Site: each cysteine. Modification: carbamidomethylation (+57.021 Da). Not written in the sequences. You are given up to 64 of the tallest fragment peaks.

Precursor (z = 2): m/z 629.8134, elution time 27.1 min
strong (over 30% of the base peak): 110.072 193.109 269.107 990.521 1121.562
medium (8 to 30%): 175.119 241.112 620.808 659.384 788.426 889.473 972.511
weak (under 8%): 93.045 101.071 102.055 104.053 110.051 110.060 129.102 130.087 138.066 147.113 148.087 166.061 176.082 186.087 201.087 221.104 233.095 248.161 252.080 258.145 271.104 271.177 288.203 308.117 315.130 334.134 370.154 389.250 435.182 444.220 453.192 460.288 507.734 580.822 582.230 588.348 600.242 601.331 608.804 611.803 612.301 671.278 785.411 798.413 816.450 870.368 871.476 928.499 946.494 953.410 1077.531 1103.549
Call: HMTTEAQATIR - 0.99
Mods: none | Calculated monoisotopic mass: 1257.6136 Da | Explained intensity: 75% | Bond coverage: 10 of 10 | Protein match: BPI fold-containing family B member 1 (BPIFB1, Q8TDL5) | Protein positions: 132-142 | Organism: Homo sapiens
Peak assignments: 175.119: y1 | 288.203: y2 | 389.250: y3 | 460.288: y4 | 588.348: y5 | 659.384: y6 | 788.426: y7 | 889.473: y8 | 990.521: y9 | 1121.562: y10 | 269.107: b2 | 370.154: b3 | 600.242: b5 | 671.278: b6 | 271.177: y2-NH3 | 972.511: y9-H2O | 1103.549: y10-H2O | 453.192: b4-H2O | 582.230: b5-H2O | 953.410: b9-H2O | 241.112: a2 | 620.808: precursor-H2O^2 | 201.087: EA internal | 233.095: MT internal | 101.071: imm(Q) | 102.055: imm(E) | 104.053: imm(M) | 110.072: imm(H)

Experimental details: Sample organism: Homo sapiens. The sample: material: lung tissue; clinical group: lung adenocarcinoma tumor; method: nanoLC-MS/MS, Q Exactive Plus, data-dependent, label-free. Dissociation method: HCD.